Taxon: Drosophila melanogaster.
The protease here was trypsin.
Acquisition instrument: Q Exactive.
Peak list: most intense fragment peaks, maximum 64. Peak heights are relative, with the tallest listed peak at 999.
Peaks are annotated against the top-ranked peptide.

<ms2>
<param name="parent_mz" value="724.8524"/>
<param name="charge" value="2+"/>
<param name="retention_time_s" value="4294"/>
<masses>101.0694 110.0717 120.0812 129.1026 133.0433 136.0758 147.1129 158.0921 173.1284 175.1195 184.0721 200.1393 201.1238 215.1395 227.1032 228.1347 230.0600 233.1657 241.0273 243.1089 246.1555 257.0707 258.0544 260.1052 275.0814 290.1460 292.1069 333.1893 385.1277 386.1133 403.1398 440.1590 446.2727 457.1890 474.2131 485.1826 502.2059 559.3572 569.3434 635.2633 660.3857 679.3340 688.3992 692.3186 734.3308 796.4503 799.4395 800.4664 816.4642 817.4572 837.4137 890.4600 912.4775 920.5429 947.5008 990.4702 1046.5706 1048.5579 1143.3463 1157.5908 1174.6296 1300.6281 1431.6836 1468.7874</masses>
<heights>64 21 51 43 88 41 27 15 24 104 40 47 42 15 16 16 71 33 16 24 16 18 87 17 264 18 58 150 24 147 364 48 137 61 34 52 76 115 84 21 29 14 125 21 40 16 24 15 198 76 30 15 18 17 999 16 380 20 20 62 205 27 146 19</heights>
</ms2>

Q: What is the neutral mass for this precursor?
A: Applying (m/z − 1.00728) × 2 yields 1447.690 Da.

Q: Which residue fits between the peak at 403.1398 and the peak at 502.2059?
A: Subtraction gives 99.0661, which matches the residue mass of valine (V) (99.0684).

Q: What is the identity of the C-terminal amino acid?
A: Arginine, symbol R.

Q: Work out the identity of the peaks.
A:
| m/z | ion |
|---|---|
| 175.12 | y1 +R |
| 246.16 | y2 +A |
| 333.19 | y3 +S |
| 446.27 | y4 +L |
| 559.36 | y5 +L |
| 688.40 | y6 +E |
| 816.46 | y7 +Q |
| 947.50 | y8 +M |
| 1046.57 | y9 +V |
| 1174.63 | y10 +Q |
| 275.08 | b2 +C[Carbamidomethyl]N |
| 403.14 | b3 +Q |
| 502.21 | b4 +V |
| 158.09 | y1-NH3 |
| 799.44 | y7-NH3 |
| 1157.59 | y10-NH3 |
| 257.07 | b2-H2O |
| 258.05 | b2-NH3 |
| 385.13 | b3-H2O |
| 386.11 | b3-NH3 |
| 485.18 | b4-NH3 |
| 133.04 | a1 |
| 474.21 | a4 |
| 173.13 | internal LS-CO |
| 200.14 | internal QV-CO |
| 201.12 | internal LS |
| 228.13 | internal QV |
| 243.11 | internal NQ |
| 260.11 | internal MQ |

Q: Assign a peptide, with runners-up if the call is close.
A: C[Carbamidomethyl]NQVMQELLSAR, secure, 99%